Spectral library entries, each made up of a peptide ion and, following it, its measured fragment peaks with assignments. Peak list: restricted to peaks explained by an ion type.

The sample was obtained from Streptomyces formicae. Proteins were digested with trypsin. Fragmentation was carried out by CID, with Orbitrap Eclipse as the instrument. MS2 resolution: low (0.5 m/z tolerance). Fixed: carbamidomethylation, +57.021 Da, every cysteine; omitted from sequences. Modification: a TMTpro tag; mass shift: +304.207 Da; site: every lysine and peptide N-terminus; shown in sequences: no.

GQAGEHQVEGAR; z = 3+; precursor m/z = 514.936
[303.2] 359 <y3+>
[398.7] 800 <y7++>
[432.2] 627 <y4+>
[442.7] 852 <b6++>
[482.7] 610 <y9-H2O++>
[491.6] 401 <y9++>
[509.3] 999 <prec-H2O+++>
[531.3] 683 <y5+>
[556.4] 487 <b8++>
[649.3] 188 <b10++>
[659.4] 677 <y6+>
[684.8] 174 <b11++>
[747.5] 400 <b5+>
[748.4] 170 <b5+ iso1>
[796.4] 191 <y7+>
Est. probability: 0.99

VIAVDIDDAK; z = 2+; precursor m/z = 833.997
[376.3] 234 <a1+>
[404.3] 632 <b1+>
[451.3] 163 <y1+>
[489.4] 48 <a2+>
[517.4] 378 <b2+>
[518.3] 52 <b2+ iso1>
[522.4] 629 <y2+>
[588.4] 338 <b3+>
[619.4] 28 <y3-H2O+>
[637.3] 360 <y3+>
[687.5] 366 <b4+>
[752.4] 204 <y4+>
[802.6] 610 <b5+>
[803.5] 67 <b5+ iso1>
[825.0] 178 <prec-H2O++>
[847.6] 172 <y5-H2O+>
[865.5] 484 <y5+>
[866.6] 48 <y5+ iso1>
[915.6] 216 <b6+>
[916.5] 37 <b6+ iso1>
[980.5] 450 <y6+>
[1030.6] 537 <b7+>
[1031.7] 89 <b7+ iso1>
[1079.6] 371 <y7+>
[1145.6] 823 <b8+>
[1146.6] 99 <b8+ iso1>
[1150.7] 607 <y8+>
[1216.7] 265 <b9+>
[1263.7] 999 <y9+>
[1264.6] 128 <y9+ iso1>
Est. probability: 0.99

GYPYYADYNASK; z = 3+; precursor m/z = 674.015
[451.3] 404 <y1+>
[452.3] 47 <y1+ iso1>
[474.8] 130 <b5++>
[510.3] 87 <b6++>
[525.3] 104 <b2+>
[536.8] 24 <y7++>
[538.4] 712 <y2+>
[539.3] 182 <y2+ iso1>
[567.8] 146 <b7++>
[591.4] 23 <y3-H2O+>
[609.5] 286 <y3+ or y8-H2O++>
[649.3] 166 <b8++>
[706.3] 113 <b9++>
[723.4] 189 <y4+>
[741.9] 999 <b10++>
[785.3] 334 <b11++ or b4+>
[869.5] 25 <y5-NH3+>
[948.5] 93 <b5+>
[949.4] 25 <b5+ iso1>
[1019.5] 80 <b6+>
[1020.5] 35 <b6+ iso1>
[1134.5] 143 <b7+>
[1135.5] 79 <b7+ iso1>
[1297.6] 29 <b8+>
Est. probability: 0.99